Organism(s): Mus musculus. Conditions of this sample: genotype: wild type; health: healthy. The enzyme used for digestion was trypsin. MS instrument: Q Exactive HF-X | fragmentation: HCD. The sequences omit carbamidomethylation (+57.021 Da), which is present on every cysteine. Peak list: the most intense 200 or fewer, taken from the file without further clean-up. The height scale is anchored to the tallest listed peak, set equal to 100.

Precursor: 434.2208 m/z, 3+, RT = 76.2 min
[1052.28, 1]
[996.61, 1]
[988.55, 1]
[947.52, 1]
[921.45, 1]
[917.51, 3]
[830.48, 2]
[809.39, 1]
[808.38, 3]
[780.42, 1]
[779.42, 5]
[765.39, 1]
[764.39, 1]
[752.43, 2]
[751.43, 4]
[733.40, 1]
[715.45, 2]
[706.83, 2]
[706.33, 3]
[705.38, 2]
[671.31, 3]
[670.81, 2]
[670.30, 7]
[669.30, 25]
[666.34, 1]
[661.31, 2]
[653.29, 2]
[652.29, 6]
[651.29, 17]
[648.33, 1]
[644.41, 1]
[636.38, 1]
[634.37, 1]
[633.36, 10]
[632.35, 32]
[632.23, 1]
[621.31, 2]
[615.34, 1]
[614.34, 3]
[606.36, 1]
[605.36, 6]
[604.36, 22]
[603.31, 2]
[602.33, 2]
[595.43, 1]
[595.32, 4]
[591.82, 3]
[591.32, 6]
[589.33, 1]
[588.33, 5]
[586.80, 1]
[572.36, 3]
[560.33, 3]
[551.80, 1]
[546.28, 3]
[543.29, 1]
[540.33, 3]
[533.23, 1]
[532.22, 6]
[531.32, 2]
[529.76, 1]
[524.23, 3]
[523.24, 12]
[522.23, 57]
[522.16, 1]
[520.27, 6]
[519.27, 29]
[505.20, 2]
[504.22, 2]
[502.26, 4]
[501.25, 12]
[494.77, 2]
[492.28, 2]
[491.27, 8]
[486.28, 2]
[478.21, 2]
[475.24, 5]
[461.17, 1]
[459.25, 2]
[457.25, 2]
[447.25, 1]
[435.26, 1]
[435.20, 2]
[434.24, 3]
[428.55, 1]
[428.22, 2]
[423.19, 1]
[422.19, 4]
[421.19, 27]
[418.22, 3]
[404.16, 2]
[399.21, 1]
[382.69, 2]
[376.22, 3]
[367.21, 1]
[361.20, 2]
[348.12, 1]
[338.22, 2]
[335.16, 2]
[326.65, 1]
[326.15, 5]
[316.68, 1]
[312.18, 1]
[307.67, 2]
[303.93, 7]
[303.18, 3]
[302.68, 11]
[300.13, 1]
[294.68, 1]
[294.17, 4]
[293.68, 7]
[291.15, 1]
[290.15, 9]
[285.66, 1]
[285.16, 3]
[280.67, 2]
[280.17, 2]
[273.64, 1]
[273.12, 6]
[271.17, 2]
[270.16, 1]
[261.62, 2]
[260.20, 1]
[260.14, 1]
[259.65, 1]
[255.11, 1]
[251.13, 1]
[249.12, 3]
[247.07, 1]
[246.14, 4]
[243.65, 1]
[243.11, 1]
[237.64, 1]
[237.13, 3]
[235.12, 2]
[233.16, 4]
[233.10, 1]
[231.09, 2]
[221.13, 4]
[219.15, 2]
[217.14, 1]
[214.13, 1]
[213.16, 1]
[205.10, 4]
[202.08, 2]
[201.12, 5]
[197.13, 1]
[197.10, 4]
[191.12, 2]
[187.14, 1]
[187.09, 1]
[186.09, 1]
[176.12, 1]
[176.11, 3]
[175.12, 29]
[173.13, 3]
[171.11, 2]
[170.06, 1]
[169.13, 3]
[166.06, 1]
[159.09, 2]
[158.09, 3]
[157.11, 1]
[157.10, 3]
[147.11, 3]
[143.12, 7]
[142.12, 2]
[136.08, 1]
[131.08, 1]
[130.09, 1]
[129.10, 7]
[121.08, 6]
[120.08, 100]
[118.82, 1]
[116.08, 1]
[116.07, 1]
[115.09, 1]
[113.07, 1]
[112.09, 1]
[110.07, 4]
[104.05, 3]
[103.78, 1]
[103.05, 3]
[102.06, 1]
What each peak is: 175.12 is y1, 290.15 is y2, 421.19 is y3, 522.23 is y4, 261.62 is y4^2, 669.30 is y5, 335.16 is y5^2, 214.13 is b2, 361.20 is b3, 418.22 is b4, 519.27 is b5, 260.14 is b5^2, 632.35 is b6, 316.68 is b6^2, 779.42 is b7, 157.11 is y1-H2O, 158.09 is y1-NH3, 273.12 is y2-NH3, 404.16 is y3-NH3, 504.22 is y4-H2O, 505.20 is y4-NH3, 651.29 is y5-H2O, 326.15 is y5-H2O^2, 382.69 is y6-H2O^2, 197.10 is b2-NH3, 501.25 is b5-H2O, 251.13 is b5-H2O^2, 614.34 is b6-H2O, 307.67 is b6-H2O^2, 491.27 is a5, 604.36 is a6, 751.43 is a7, 428.22 is precursor-H2O^3, 205.10 is internal TM-CO, 221.13 is internal FT-CO, 233.10 is internal TM, 247.07 is internal MD, 249.12 is internal FT, 348.12 is internal TMD, 104.05 is imm. M, 112.09 is imm. R-NH3, 120.08 is imm. F, 121.08 is imm. F M+1, 176.12 is y1 M+1, 291.15 is y2 M+1, 326.65 is y5-H2O^2 M+1, 422.19 is y3 M+1, 423.19 is y3 M+2, 428.55 is precursor-H2O^3 M+1, 492.28 is a5 M+1, 502.26 is b5-H2O M+1, 520.27 is b5 M+1, 523.24 is y4 M+1, 524.23 is y4 M+2, 605.36 is a6 M+1, 615.34 is b6-H2O M+1, 633.36 is b6 M+1, 652.29 is y5-H2O M+1, 653.29 is y5-H2O M+2, 670.30 is y5 M+1, 671.31 is y5 M+2, 780.42 is b7 M+1
Rank 1: GRFGTLFTMDR, probability 0.99
Mods: none
Elemental formula: C57H89N17O16S
Backbone bonds with an ion: 9 of 10
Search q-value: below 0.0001
Protein: Transforming growth factor-beta-induced protein ig-h3 (Tgfbi, P82198)
Protein positions: 486-496
Organism: Mus musculus
Residues the ladder does not order: G1-R2